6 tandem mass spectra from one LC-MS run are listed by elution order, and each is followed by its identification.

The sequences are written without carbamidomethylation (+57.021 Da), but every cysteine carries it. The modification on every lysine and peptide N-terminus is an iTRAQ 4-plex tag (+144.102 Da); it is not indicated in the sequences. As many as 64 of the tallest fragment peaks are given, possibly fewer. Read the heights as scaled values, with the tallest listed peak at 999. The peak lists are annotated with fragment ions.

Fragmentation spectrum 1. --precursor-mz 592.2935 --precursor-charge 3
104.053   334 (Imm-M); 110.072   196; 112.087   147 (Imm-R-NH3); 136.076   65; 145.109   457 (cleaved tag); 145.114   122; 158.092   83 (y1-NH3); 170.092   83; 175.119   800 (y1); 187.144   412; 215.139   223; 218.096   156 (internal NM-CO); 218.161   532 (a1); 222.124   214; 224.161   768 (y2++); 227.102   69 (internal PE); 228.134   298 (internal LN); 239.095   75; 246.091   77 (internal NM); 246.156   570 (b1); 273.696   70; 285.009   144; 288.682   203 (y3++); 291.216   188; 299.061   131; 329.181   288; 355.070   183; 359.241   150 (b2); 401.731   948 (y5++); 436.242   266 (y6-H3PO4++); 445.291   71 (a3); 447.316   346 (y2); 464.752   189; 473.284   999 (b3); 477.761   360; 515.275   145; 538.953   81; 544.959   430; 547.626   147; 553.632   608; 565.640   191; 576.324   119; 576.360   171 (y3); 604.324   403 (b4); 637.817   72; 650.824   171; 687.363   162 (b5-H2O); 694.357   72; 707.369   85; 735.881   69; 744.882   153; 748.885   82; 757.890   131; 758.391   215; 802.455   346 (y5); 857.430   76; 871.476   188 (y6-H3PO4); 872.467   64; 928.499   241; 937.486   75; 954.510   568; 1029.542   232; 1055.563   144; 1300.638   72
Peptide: TLNMTTS[+79.9663]PEEKR
Probability: 99%
Modified residues: phosphorylation on S7

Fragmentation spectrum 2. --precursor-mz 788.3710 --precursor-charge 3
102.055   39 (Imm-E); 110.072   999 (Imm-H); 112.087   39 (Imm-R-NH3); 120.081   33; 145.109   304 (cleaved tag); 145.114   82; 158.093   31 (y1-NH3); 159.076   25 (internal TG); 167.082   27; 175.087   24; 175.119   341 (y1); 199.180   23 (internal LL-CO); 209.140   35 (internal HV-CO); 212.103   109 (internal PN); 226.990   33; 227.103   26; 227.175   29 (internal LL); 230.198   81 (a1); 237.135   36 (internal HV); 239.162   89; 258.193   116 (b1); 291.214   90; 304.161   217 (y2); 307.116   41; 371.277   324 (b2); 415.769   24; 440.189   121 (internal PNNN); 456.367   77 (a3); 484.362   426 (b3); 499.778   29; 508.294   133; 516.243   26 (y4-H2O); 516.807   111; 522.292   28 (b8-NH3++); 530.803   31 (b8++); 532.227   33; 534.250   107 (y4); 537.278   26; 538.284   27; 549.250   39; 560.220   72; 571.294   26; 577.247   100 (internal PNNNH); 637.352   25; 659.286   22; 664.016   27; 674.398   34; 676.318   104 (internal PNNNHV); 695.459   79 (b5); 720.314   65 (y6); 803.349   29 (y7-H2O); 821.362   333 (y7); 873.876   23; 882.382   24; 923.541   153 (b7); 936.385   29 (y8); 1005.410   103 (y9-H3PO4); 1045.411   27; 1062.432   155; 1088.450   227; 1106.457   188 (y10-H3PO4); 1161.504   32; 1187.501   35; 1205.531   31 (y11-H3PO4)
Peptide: ILLPNNNHVTS[+79.9663]DTGETEER
Probability: 85%
Alternative assignments: ILLPNNNHVT[+79.9663]SDTGETEER (10%)
Positional isomers that this scan does not fully resolve.
Modified residues: phosphorylation on S11

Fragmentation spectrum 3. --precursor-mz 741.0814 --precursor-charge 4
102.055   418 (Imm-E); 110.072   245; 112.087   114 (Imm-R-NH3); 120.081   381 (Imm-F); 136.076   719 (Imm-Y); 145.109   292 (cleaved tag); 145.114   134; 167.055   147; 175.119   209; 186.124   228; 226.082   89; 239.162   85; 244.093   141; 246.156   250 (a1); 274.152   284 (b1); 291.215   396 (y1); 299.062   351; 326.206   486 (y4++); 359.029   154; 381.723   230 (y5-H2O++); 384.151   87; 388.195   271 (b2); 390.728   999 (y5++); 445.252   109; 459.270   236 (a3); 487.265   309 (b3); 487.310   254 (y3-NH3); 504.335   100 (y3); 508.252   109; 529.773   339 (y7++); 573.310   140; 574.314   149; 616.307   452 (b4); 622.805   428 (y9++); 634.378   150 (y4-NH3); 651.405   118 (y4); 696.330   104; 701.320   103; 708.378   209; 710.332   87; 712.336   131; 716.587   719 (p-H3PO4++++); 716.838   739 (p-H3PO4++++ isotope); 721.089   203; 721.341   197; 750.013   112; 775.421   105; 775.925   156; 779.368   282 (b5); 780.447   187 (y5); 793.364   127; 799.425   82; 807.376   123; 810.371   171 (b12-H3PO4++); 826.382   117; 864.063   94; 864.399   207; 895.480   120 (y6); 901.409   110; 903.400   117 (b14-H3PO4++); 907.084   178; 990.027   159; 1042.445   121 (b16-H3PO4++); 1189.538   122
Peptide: ENVEYIEREES[+79.9663]DGEYDEFGRK
Probability: 99%
Modified residues: phosphorylation on S11

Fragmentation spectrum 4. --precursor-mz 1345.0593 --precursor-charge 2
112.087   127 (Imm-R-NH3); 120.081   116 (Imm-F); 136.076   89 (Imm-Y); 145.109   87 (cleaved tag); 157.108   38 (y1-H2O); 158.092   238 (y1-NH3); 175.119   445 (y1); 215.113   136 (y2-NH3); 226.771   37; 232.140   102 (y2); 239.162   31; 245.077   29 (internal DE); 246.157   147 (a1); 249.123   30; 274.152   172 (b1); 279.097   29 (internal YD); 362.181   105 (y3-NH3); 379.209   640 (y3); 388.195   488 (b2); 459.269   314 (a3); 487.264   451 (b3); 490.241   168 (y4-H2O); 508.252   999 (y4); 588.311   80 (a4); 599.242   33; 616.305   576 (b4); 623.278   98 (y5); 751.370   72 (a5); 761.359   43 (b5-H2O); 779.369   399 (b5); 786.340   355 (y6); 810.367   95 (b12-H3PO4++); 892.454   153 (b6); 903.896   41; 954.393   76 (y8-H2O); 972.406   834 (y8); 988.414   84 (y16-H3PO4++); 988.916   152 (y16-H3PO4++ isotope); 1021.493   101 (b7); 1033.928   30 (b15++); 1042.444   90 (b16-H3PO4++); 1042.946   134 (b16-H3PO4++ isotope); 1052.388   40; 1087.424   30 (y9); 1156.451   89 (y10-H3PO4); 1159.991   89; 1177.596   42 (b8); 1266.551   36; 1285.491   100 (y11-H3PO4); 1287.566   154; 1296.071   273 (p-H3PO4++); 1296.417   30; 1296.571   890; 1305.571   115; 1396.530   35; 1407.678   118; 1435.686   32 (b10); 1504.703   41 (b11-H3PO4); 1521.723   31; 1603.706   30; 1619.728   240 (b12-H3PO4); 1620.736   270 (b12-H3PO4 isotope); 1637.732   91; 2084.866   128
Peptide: ENVEYIEREES[+79.9663]DGEYDEFGR
Probability: 99%
Modified residues: phosphorylation on S11

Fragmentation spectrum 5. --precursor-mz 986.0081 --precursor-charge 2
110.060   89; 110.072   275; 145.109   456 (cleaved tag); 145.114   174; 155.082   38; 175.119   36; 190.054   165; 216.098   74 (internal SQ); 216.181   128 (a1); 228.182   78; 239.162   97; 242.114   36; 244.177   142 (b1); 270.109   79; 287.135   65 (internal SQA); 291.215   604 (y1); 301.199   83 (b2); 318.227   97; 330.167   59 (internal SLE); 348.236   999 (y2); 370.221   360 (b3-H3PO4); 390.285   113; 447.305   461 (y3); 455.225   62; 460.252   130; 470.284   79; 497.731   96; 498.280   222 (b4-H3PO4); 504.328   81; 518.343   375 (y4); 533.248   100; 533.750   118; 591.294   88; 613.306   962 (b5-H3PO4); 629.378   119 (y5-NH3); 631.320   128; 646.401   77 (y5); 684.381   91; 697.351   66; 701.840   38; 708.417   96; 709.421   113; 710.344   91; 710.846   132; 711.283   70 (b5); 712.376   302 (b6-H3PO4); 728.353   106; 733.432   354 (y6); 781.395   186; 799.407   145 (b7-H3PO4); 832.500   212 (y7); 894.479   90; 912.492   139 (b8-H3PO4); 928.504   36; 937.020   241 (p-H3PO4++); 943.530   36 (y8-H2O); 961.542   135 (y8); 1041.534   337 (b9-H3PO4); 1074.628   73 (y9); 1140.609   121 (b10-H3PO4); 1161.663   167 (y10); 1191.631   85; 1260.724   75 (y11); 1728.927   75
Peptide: VGS[+79.9663]QDVSLEVSQAVGK
Probability: 99%
Modified residues: phosphorylation on S3

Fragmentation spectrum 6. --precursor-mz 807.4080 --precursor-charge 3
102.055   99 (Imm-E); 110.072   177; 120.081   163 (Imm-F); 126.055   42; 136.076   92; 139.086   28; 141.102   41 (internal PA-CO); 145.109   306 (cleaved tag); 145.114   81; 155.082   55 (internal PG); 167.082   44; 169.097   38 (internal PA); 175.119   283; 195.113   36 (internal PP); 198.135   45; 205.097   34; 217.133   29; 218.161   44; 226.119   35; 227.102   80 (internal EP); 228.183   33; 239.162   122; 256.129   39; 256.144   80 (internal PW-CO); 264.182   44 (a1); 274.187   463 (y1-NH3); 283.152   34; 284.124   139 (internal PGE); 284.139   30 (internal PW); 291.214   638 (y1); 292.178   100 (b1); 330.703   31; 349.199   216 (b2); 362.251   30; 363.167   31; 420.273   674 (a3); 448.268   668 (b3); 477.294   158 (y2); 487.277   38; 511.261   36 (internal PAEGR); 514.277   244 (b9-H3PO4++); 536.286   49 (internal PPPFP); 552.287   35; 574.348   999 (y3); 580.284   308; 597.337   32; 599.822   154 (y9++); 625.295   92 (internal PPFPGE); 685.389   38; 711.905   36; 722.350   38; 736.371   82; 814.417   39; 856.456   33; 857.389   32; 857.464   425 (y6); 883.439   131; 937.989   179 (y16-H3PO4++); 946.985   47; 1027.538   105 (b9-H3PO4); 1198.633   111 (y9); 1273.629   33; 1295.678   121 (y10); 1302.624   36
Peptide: FGVPAEGRS[+79.9663]PPPFPGEPWK
Probability: 99%
Modified residues: phosphorylation on S9

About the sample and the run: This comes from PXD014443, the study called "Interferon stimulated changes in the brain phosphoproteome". Species sampled: Mus musculus. The study asks how type I interferon (IFN-α) changes protein phosphorylation in the brain. Primary mouse microglia and astrocytes were treated with IFN-α for 0, 5, 15 and 30 min, and cerebella of transgenic GIFN39 mice with brain-targeted IFN-α production were compared with wild-type mice. Conditions were multiplexed with isobaric labels, and peptides were split into phospho-enriched and non-phosphorylated populations with HILIC fractionation. The sample: material: primary astrocytes; extract: singly phosphorylated peptides; fraction: 2. The peptides come from proteins digested with trypsin. Acquisition instrument: Q Exactive.